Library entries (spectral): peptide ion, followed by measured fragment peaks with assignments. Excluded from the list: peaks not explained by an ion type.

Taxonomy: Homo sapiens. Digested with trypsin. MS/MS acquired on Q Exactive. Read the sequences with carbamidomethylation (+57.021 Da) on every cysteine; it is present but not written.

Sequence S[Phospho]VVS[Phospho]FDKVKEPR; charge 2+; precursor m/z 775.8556
544.298 76 y9-H3PO4++
593.838 100 y10-H3PO4++
628.378 43 y5
643.366 43 y11-H3PO4++
756.477 46 y6
871.505 36 y7
1018.558 23 y8
1087.592 95 y9-H3PO4
1181.559 27 b10-H3PO4
Probability correct: 99%